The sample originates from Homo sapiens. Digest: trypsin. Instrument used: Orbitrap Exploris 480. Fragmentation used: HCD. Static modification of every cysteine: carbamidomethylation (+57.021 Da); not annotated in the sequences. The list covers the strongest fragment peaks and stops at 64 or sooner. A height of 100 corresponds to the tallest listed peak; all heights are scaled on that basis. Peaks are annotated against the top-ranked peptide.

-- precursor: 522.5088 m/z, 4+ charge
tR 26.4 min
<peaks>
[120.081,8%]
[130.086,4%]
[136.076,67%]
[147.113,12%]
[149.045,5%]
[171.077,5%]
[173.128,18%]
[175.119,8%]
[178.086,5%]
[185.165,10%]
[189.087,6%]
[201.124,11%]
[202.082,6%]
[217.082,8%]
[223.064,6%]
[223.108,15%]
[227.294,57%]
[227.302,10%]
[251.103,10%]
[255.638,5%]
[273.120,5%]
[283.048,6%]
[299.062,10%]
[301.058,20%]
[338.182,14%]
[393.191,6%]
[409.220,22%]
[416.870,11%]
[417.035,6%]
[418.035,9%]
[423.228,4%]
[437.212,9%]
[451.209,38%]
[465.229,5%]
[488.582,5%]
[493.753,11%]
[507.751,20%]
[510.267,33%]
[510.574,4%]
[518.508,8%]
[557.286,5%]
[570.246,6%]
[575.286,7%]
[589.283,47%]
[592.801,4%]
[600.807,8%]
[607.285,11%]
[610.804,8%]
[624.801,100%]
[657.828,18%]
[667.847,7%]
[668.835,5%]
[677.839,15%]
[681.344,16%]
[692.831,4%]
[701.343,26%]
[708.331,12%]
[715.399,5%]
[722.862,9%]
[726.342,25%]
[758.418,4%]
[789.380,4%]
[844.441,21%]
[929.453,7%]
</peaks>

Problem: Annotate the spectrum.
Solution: 175.12 -> y1; 338.18 -> y2; 409.22 -> y3; 510.27 -> y4; 255.64 -> y4^2; 726.34 -> y6; 570.25 -> b4; 223.11 -> b5^3; 451.21 -> b7^2; 507.75 -> b8^2; 589.28 -> b9^2; 393.19 -> b9^3; 624.80 -> b10^2; 416.87 -> b10^3; 681.34 -> b11^2; 789.38 -> b13^2; 607.29 -> y5-H2O; 708.33 -> y6-H2O; 722.86 -> b12-H2O^2; 189.09 -> int TD-CO; 217.08 -> int TD; 136.08 -> Imm-Y

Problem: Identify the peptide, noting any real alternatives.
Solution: RHEM[Oxidation]PPHIYAITDTAYR - 0.99

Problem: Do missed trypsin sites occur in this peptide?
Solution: Missed sites: 1, after R1.